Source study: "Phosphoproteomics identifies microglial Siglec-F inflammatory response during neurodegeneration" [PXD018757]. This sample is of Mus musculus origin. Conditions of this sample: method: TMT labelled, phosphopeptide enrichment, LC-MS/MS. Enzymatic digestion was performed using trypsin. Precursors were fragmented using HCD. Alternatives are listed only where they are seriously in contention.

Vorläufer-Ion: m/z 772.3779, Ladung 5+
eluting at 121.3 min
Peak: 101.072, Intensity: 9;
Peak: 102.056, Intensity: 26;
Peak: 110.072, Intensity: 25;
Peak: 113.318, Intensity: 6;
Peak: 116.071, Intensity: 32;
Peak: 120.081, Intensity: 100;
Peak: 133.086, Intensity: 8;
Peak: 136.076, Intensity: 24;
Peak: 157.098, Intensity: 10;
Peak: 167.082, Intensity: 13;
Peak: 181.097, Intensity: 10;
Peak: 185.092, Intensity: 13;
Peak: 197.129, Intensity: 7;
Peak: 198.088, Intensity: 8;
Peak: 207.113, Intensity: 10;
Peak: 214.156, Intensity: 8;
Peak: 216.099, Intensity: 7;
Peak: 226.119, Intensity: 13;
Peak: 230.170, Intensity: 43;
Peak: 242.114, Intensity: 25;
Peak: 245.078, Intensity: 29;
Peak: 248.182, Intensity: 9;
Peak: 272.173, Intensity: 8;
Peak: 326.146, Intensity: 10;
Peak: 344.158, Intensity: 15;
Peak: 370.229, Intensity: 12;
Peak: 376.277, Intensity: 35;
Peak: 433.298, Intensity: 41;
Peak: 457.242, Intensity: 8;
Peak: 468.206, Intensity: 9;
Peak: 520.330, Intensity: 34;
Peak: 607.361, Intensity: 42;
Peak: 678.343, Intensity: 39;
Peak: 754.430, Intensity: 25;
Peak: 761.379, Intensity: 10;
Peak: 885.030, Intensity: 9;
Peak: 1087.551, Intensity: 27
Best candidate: (+229.16)-AS(+79.97)PITNDGEDEFVPSDGLDK(+229.16)DEYAFSSGK(+229.16) (prob. 90%)
Modifications: a TMT 6/10/11-plex tag on the N-terminus, phosphorylation on S2, a TMT 6/10/11-plex tag on K20 and a TMT 6/10/11-plex tag on K29 | Calculated monoisotopic mass: 3856.8177 Da | Precursor error: +9.2 ppm | Explained intensity: 73% | From protein: DNA topoisomerase 2-beta (Top2b, Q64511) | Species: Mus musculus | Observed mass: 3856.853 Da
Matched peaks: F immonium (120.081), intact tag (230.170), y4 (607.361), y2 (433.298), b4 (678.343), y1 (376.277), y3 (520.330), int(ED) (245.078), y16++ (1087.551), E immonium (102.056), y5 (754.430), Y immonium (136.076), int(PS) (185.092), int(PS-H2O) (167.082), b2-H3PO4 (370.229), b5-H2O (761.379), int(PS-CO) (157.098), b2 (468.206), int(TN-H2O) (198.088), int(VP) (197.129), int(TN) (216.099)